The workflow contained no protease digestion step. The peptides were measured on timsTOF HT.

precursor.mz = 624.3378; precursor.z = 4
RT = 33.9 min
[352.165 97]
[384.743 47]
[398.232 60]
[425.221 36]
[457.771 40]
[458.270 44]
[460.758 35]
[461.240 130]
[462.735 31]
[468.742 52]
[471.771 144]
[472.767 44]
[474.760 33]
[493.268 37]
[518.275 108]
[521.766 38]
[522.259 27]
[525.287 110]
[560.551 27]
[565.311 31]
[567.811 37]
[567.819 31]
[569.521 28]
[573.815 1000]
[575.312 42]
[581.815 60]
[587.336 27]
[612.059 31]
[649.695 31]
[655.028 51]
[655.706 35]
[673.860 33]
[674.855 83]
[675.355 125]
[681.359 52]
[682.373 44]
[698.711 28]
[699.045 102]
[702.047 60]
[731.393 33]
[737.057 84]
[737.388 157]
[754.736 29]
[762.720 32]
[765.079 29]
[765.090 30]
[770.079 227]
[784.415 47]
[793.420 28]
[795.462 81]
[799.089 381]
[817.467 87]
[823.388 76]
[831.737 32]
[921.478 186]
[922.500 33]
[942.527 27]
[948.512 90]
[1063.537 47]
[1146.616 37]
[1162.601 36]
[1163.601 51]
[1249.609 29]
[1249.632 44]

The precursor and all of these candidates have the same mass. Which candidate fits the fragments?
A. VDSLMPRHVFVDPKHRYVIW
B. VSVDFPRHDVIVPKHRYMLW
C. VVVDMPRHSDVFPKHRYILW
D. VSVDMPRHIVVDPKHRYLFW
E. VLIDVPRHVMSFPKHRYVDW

Candidate D, VSVDMPRHIVVDPKHRYLFW.

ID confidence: very strong
Interpreted peaks: 352.165 y2+, 784.415 y5+, 921.478 y6+, 461.240 y6++, 525.287 y7++, 1146.616 y8+, 573.815 y8++, 655.028 y15+++, 698.711 y16+++, 737.057 y17+++, 770.079 y18+++, 799.089 y19+++, 518.275 b9++, 567.811 b10++, 674.855 b12++, 522.259 int. MPRH, 795.462 int. PKHRYL, 675.355 b12++ isotope, 737.388 y17+++ isotope